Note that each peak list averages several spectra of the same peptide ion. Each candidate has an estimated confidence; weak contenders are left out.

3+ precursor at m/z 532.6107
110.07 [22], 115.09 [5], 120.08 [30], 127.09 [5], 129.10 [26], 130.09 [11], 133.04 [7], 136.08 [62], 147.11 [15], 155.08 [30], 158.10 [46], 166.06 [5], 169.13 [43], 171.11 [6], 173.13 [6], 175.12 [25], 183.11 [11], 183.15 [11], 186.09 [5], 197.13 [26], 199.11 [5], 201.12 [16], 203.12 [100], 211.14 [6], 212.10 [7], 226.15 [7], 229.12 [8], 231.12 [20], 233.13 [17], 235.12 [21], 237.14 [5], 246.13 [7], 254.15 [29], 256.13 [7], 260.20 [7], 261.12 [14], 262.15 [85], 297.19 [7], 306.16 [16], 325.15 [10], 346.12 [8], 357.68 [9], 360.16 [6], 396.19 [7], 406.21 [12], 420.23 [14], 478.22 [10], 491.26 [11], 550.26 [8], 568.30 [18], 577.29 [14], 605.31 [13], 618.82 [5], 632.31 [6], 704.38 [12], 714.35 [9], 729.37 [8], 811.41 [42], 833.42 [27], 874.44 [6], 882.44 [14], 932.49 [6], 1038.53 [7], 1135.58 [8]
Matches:
1. YPVTPGVAPHVTDSR, 0.99
PTMs: none
Monoisotopic mass: 1594.8104 Da
Share of listed intensity explained: 40%
Bonds covered: 11 of 14
Identified fragments:
m/z 110.07: imm H
m/z 136.08: imm Y
m/z 175.12: y(1)
m/z 233.13: a(2)
m/z 254.15: int(PGV)
m/z 256.13: int(TPG)
m/z 261.12: b(2)
m/z 262.15: y(2)
m/z 306.16: int(APH)
m/z 357.68: y(6)++
m/z 406.21: y(7)++
m/z 478.22: y(4)
m/z 491.26: y(9)++
m/z 550.26: int(PHVTD)
m/z 568.30: y(11)++
m/z 577.29: y(5)
m/z 618.82: y(12)++
m/z 714.35: y(6)
m/z 811.41: y(7)
m/z 1038.53: y(10)
m/z 1135.58: y(11)

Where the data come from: Species: Escherichia coli. Fragmentation method: HCD.